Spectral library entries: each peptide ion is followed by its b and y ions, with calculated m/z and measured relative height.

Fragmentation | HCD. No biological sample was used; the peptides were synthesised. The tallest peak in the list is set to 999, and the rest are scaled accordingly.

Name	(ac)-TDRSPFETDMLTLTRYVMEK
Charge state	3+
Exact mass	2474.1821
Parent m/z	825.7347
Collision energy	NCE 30
• (147.113, 460) y1
• (276.155, 350) y2
• (373.677, 40) b6++
• (407.196, 500) y3
• (415.194, 130) b3
• (438.198, 210) b7++
• (488.722, 70) b8++
• (502.226, 120) b4
• (506.264, 110) y4
• (546.236, 150) b9++
• (570.808, 230) y9++
• (611.756, 100) b10++
• (627.350, 90) y10++
• (668.298, 60) b11++
• (669.328, 60) y5
• (692.870, 450) y11++
• (718.822, 150) b12++
• (746.347, 300) b6
• (750.383, 70) y12++
• (800.907, 100) y13++
• (865.429, 90) y14++
• (875.389, 280) b7
• (903.938, 180) b15++
• (926.476, 360) y7
• (985.470, 310) b16++
• (987.489, 160) y16++
• (1031.005, 100) y17++
• (1035.004, 949) b17++
• (1039.560, 270) y8
• (1091.464, 999) b9
• (1100.524, 819) b18++
• (1140.608, 579) y9
• (1165.046, 899) b19++
• (1222.505, 410) b10
• (1253.692, 170) y10
• (1335.589, 80) b11

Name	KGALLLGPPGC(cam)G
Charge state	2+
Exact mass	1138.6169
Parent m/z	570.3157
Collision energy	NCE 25
• (186.124, 10) b2
• (236.070, 350) y2
• (257.161, 50) b3
• (293.091, 40) y3
• (327.221, 30) b7++
• (370.245, 220) b4
• (375.747, 110) b8++
• (390.144, 370) y4
• (424.274, 70) b9++
• (452.784, 50) b10++
• (483.329, 410) b5
• (487.197, 579) y5
• (532.800, 240) b11++
• (544.218, 999) y6
• (596.413, 959) b6
• (653.434, 559) b7
• (657.302, 270) y7
• (750.487, 320) b8
• (770.387, 120) y8
• (847.540, 20) b9
• (883.471, 10) y9
• (904.561, 430) b10

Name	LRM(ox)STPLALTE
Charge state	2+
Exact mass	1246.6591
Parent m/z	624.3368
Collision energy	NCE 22
• (148.060, 150) y1
• (249.108, 999) y2
• (351.684, 10) b6++
• (362.192, 190) y3
• (408.226, 20) b7++
• (433.229, 60) y4
• (443.744, 400) b8++
• (500.286, 619) b9++
• (550.810, 849) b10++
• (605.308, 190) b5
• (643.366, 160) y6
• (815.444, 140) b7
• (886.482, 460) b8
• (999.566, 699) b9
• (1100.613, 50) b10

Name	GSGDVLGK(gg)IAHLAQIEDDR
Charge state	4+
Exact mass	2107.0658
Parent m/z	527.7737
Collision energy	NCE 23
• (145.061, 240) b2
• (175.119, 40) y1
• (267.611, 40) y4++
• (290.146, 140) y2
• (317.109, 50) b4
• (324.153, 150) y5++
• (388.183, 90) y6++
• (405.173, 400) y3
• (414.714, 30) b8++
• (416.178, 100) b5
• (445.246, 40) b13+++
• (471.256, 10) b9++
• (480.243, 10) y8++
• (487.932, 160) b14+++
• (508.271, 50) y12+++
• (525.626, 20) b15+++
• (529.262, 70) b6
• (534.215, 719) y4
• (548.773, 60) y9++
• (564.972, 190) y14+++
• (568.641, 30) b16+++
• (575.304, 20) b11++
• (584.291, 130) y10++
• (597.995, 80) y15+++
• (631.846, 30) b12++
• (636.338, 90) y16+++
• (640.833, 210) y11++
• (647.299, 320) y5
• (655.345, 999) y17+++
• (667.365, 180) b13++
• (684.355, 50) y18+++
• (731.394, 909) b14++
• (761.902, 30) y12++
• (775.358, 70) y6
• (787.936, 190) b15++
• (790.413, 350) y13++
• (828.421, 20) b8
• (846.395, 30) y7
• (846.955, 140) y14++
• (852.457, 20) b16++

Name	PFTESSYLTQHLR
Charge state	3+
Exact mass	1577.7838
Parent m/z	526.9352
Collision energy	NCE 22
• (245.128, 214) b2
• (425.262, 71) y3
• (552.793, 71) y9++
• (553.320, 143) y4
• (617.315, 71) y10++
• (654.368, 214) y5
• (667.839, 999) y11++
• (741.373, 357) y12++
• (812.346, 71) b7

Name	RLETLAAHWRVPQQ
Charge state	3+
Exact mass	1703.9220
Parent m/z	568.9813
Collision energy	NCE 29
• (147.076, 639) y1
• (275.135, 50) y2
• (307.187, 30) b5++
• (342.706, 70) b6++
• (372.188, 460) y3
• (378.224, 20) b7++
• (399.235, 40) b3
• (446.754, 539) b8++
• (471.256, 100) y4
• (475.751, 699) y7++
• (500.283, 120) b4
• (539.793, 90) b9++
• (546.789, 60) y9++
• (613.367, 220) b5
• (617.844, 619) b10++
• (627.357, 350) y5
• (667.378, 619) b11++
• (684.404, 370) b6
• (715.904, 70) b12++
• (718.376, 20) y12++
• (755.441, 999) b7
• (774.918, 20) y13++
• (779.934, 889) b13++
• (813.437, 839) y6
• (892.500, 70) b8
• (950.495, 170) y7
• (1021.533, 60) y8
• (1092.570, 20) y9

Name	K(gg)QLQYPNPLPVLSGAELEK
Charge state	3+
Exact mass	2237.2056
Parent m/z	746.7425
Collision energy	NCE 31
• (147.113, 20) y1
• (276.155, 10) y2
• (371.204, 30) b2
• (388.208, 10) b5++
• (389.239, 10) y3
• (436.735, 20) b6++
• (484.288, 30) b3
• (493.756, 140) b7++
• (518.282, 20) y4
• (521.793, 160) y10++
• (542.283, 120) b8++
• (589.319, 20) y5
• (598.825, 20) b9++
• (612.346, 70) b4
• (646.341, 70) y6
• (647.351, 20) b10++
• (733.373, 140) y7
• (775.410, 260) b5
• (846.457, 160) y8
• (872.462, 30) b6
• (945.525, 40) y9
• (986.505, 410) b7
• (1042.578, 999) y10
• (1083.558, 10) b8
• (1155.662, 20) y11
• (1196.642, 60) b9
• (1252.715, 30) y12

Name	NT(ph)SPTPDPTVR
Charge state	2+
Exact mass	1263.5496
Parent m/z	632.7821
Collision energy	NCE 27
• (175.119, 30) y1
• (296.064, 150) b2
• (342.687, 30) y6++
• (383.096, 50) b3
• (441.738, 160) y8++
• (472.288, 340) y4
• (485.254, 90) y9++
• (581.197, 10) b5
• (587.315, 20) y5
• (684.367, 430) y6
• (785.415, 110) y7
• (793.276, 10) b7
• (882.468, 999) y8
• (969.500, 160) y9

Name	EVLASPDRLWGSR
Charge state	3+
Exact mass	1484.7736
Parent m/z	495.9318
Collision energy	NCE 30
• (175.119, 40) y1
• (229.118, 100) b2
• (319.172, 20) y3
• (342.202, 20) b3
• (387.722, 140) y6++
• (445.236, 20) y7++
• (493.762, 450) y8++
• (505.252, 30) y4
• (537.278, 759) y9++
• (572.797, 999) y10++
• (612.822, 10) b11++
• (618.336, 20) y5
• (629.339, 949) y11++
• (678.873, 30) y12++

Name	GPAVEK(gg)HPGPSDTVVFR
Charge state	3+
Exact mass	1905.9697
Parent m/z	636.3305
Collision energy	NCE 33
• (155.081, 390) b2
• (175.119, 100) y1
• (226.119, 340) b3
• (325.187, 70) b4
• (421.256, 30) y3
• (460.745, 120) y8++
• (489.256, 50) y9++
• (537.783, 370) y10++
• (606.312, 90) y11++
• (621.372, 190) y5
• (727.381, 160) y12++
• (736.399, 80) y6
• (791.902, 240) y13++
• (823.431, 110) y7
• (833.426, 240) b7
• (841.436, 370) y14++
• (876.955, 410) y15++
• (920.484, 260) y8
• (977.505, 260) y9
• (1074.558, 999) y10
• (1211.617, 80) y11

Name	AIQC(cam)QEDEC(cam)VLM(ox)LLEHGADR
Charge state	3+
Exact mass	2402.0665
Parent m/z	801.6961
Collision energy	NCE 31
• (175.119, 549) y1
• (185.128, 549) b2
• (278.135, 130) y5++
• (290.146, 60) y2
• (313.187, 519) b3
• (342.657, 70) y6++
• (361.183, 140) y3
• (399.199, 70) y7++
• (418.204, 769) y4
• (455.741, 50) y8++
• (473.218, 130) b4
• (529.258, 170) y9++
• (555.263, 909) y5
• (585.800, 290) y10++
• (635.335, 70) y11++
• (684.306, 999) y6
• (715.350, 290) y12++
• (779.871, 300) y13++
• (797.390, 789) y7
• (837.385, 629) y14++
• (901.906, 519) y15++
• (910.474, 799) y8
• (965.935, 290) y16++
• (1045.951, 829) y17++
• (1057.510, 420) y9
• (1109.980, 220) y18++
• (1134.419, 50) b9
• (1170.594, 480) y10
• (1269.662, 120) y11
• (1429.693, 170) y12
• (1558.735, 50) y13
• (1802.805, 60) y15